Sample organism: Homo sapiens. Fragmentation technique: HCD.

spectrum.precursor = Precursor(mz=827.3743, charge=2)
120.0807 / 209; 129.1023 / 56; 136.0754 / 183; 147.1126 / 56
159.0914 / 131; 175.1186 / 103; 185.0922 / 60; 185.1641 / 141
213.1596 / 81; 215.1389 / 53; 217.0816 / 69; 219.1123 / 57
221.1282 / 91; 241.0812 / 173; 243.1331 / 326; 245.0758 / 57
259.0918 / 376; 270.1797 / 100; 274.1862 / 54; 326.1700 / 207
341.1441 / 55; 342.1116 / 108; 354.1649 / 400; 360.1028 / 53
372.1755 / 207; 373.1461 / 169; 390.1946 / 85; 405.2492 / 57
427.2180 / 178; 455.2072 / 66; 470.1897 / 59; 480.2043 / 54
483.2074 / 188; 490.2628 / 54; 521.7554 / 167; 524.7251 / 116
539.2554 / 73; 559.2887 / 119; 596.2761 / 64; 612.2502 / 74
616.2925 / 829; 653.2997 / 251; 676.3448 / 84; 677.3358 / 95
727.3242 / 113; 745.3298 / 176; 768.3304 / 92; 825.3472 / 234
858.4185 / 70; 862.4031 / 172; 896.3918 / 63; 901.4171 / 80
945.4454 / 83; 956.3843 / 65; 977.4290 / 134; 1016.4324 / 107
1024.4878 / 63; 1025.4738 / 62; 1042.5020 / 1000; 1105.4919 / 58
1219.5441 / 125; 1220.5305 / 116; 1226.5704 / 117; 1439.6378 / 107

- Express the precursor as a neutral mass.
  The value is 1652.734 Da, the product of (m/z − 1.00728) and 2.

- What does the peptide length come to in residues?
  Peptide length = 14 residues.

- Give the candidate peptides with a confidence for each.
  1. [-17.0265]-QEIEEPSLEPENEK, 0.99

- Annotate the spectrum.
  - 129.10: y1-H2O
- 147.11: y1
- 185.09: PS internal
- 215.14: EI-CO internal
- 241.08: b2
- 243.13: EI internal
- 259.09: EE internal
- 326.17: a3
- 341.14: PEN internal
- 354.16: b3
- 372.18: EIE internal
- 390.19: y3
- 427.22: EPSL internal
- 470.19: EPEN internal
- 483.21: b4
- 521.76: y9²⁺
- 612.25: b5
- 616.29: y5
- 727.32: y6-H2O
- 745.33: y6
- 858.42: y7
- 945.45: y8
- 1024.49: y9-H2O
- 1025.47: y9-NH3
- 1042.50: y9

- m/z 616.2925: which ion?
  m/z 616.2925 is assigned as y5, that is, the last 5 residues (PENEK), charge 1+.